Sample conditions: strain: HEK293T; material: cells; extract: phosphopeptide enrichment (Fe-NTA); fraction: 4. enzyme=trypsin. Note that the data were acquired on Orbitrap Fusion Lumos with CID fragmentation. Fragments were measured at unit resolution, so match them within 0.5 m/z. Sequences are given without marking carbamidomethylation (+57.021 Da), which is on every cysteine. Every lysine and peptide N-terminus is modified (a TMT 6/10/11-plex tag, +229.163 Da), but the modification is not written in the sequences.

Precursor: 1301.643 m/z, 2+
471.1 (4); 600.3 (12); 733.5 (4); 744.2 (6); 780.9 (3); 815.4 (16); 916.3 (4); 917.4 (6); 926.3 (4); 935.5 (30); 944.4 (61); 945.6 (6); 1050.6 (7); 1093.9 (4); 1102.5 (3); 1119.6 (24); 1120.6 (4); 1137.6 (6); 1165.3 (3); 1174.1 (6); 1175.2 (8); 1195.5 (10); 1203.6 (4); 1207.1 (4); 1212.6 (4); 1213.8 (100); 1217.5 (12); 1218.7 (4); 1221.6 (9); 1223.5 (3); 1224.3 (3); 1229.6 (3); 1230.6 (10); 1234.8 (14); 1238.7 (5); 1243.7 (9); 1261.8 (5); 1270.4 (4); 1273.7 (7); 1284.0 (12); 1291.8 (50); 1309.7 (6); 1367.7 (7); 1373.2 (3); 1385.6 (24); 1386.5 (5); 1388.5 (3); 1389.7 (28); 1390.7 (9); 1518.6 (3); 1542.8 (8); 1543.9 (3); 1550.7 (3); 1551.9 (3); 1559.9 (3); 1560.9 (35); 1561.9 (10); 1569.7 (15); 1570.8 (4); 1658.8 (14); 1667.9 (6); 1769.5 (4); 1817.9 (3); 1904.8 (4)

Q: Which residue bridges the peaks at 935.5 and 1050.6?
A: Gap 115.1: aspartate (D), residue mass 115.0.

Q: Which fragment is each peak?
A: b3 471.1; b4 600.3; y2 733.5; y11-H3PO4++ 780.9; b7 815.4; y4 935.5; b8 944.4; y5 1050.6; y18-H3PO4++ 1102.5; y6-H3PO4 1119.6; y6-H3PO4 M+1 1120.6; b11-H2O 1195.5; y6 1217.5; y6 M+1 1218.7; y7-H3PO4 1234.8; b13-H2O 1367.7; b13 1385.6; b13 M+1 1386.5; y8 1389.7; y8 M+1 1390.7; y11-H3PO4 1560.9; y11-H3PO4 M+1 1561.9; b15-H3PO4 1569.7; b15-H3PO4 M+1 1570.8; y11 1658.8; y14-H3PO4 1817.9; y15-H3PO4 1904.8

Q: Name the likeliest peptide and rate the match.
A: AGLESGAEPGDGDS[Phospho]DTTKK 0.98

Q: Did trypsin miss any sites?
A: 1, after K18.